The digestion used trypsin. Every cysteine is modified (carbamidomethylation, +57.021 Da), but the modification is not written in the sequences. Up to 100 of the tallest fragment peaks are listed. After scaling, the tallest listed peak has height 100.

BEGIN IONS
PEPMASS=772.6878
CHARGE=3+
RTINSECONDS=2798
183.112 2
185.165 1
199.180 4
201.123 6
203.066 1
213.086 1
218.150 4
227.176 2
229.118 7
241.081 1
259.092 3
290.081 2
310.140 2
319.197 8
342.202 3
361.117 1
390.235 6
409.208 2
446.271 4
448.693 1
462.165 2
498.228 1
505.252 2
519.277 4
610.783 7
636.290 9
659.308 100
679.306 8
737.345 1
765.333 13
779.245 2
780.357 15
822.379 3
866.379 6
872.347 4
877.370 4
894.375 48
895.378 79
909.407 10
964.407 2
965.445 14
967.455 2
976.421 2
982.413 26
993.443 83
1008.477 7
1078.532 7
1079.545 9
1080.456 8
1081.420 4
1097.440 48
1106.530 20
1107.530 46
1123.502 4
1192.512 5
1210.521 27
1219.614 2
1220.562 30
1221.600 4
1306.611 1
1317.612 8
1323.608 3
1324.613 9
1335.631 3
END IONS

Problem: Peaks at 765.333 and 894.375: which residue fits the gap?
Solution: The interval measures 129.042 and matches glutamate (E), residue mass 129.043.

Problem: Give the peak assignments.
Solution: y2 (218.150); y3 (319.197); y4 (390.235); y5 (519.277); y6 (679.306); y7 (780.357); y8 (895.378); y9 (982.413); y10 (1097.440); y11 (1210.521); y12 (1323.608); b4 (505.252); b5 (636.290); b6 (765.333); b7 (894.375); b8 (993.443); b9 (1106.530); b10 (1219.614); y2-NH3 (201.123); y8-H2O (877.370); y9-H2O (964.407); y11-H2O (1192.512); b5-NH3++ (310.140); b8-NH3 (976.421); b11-NH3 (1317.612); b11-NH3++ (659.308); a7 (866.379); a8 (965.445); a9 (1078.532); int. IL-CO (199.180); int. DS (203.066); int. IL (227.176); int. EE-H2O (241.081); int. EE (259.092); int. CE (290.081); int. EVI (342.202); int. CEA (361.117); int. TCEA (462.165); a9 isotope (1079.545)

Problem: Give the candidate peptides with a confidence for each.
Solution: RYQGMEEVILDSDTCEATAK
Confidence in the match: near certain
Also possible: none close
Probably co-isolated: DLPPDVSCTDAISR, charge 2, m/z 773.36; its peaks: b2 (229.118); y4 (446.271); y7 (822.379); y8 (909.407); y9 (1008.477); y10 (1123.502); y11 (1220.562)